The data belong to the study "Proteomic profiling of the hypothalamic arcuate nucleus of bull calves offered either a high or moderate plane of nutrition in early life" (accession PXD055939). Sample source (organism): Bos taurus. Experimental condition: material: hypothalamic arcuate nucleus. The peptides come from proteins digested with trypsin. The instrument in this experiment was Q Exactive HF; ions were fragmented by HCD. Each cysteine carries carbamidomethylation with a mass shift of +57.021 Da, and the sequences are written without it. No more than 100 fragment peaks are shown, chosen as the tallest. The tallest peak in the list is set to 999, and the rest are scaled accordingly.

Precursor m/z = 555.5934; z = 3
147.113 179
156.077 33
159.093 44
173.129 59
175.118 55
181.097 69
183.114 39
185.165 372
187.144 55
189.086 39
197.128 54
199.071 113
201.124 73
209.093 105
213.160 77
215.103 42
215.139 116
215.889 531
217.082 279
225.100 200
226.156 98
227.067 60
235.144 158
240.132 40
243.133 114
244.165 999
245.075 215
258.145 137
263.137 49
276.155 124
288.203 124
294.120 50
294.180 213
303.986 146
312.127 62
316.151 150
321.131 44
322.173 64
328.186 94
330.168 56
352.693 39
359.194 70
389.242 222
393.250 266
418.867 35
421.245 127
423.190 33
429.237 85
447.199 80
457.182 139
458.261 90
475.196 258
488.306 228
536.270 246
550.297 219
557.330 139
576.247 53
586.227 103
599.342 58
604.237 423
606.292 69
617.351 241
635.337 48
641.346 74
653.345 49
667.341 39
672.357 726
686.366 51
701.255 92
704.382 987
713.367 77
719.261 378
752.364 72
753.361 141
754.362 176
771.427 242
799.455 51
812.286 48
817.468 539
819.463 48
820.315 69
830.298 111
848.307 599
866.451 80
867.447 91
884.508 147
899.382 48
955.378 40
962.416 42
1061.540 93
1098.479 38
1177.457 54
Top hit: HSSYEDELSEVLEK [0.99]
Share of listed intensity explained: 42%
Precursor neutral mass: 1663.758 Da
Peak labels: 147.113 y1+, 225.100 b2+, 258.145 y2-H2O+, 276.155 y2+, 294.120 b3-H2O+, 312.127 b3+, 316.151 internal SEV, 330.168 internal ELS, 352.693 y6++, 389.242 y3+, 429.237 internal LSEV, 447.199 a4+, 457.182 b4-H2O+, 475.196 b4+, 488.306 y4+, 586.227 b5-H2O+, 599.342 y5-H2O+, 604.237 b5+, 617.351 y5+, 686.366 y6-H2O+, 701.255 b6-H2O+, 704.382 y6+, 719.261 b6+, 799.455 y7-H2O+, 817.468 y7+, 820.315 a7+, 830.298 b7-H2O+, 848.307 b7+, 1061.540 y9+, 1177.457 b10+